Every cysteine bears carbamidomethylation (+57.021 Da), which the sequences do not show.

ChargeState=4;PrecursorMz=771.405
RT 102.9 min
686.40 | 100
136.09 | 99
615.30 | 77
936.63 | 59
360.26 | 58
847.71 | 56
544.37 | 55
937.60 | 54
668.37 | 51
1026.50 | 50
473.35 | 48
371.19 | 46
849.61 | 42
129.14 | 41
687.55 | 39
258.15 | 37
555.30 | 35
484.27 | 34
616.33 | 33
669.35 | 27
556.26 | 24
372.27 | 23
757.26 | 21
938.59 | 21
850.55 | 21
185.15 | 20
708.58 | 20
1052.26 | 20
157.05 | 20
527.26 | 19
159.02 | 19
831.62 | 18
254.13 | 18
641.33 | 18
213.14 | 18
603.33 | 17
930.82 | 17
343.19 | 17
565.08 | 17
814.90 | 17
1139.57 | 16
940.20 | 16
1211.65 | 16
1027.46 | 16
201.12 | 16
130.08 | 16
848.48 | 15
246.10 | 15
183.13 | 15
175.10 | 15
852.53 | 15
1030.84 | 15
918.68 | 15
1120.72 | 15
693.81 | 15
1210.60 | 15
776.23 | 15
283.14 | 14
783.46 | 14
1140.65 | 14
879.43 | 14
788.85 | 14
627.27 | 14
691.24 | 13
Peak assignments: 175.10 = y1 +R, 246.10 = y2 +A, 360.26 = y4 +GG, 473.35 = y5 +I, 544.37 = y6 +A, 615.30 = y7 +A, 686.40 = y8 +A, 849.61 = y9 +Y, 936.63 = y10 +S, 1120.72 = y12 +AL, 157.05 = b2 +GV, 254.13 = b3 +P, 527.26 = b5 +CL, 343.19 = y4-NH3, 668.37 = y8-H2O, 129.14 = a2, 136.09 = immonium Y, 616.33 = y7 M+1, 669.35 = y8-H2O M+1, 687.55 = y8 M+1, 850.55 = y9 M+1
Hits:
1) GVPCLIAIDQDPKGEGQALALSYAAAIGGAR | 90%
Modified residues: only the fixed ones; Molecular formula: C134H220N38O43S; Calculated mass: 3081.5917 Da; Explained intensity: 49%; Backbone bonds with an ion: 13 of 30; Protein: Ketol-acid reductoisomerase (NADP(+)) (ilvC, A0QUX8); Protein positions: 147-177; Observed mass: 3081.591 Da

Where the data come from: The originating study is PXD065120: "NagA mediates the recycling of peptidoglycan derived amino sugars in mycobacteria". The sample comes from Mycolicibacterium smegmatis. Conditions of this sample: material: whole cells; medium: Middlebrook 7H9; time: mid-exponential phase (OD600 0.8); genotype: wild type. The proteins were cleaved with trypsin. Mass spectrometer: Orbitrap Fusion. Fragment tolerance: 0.5 m/z.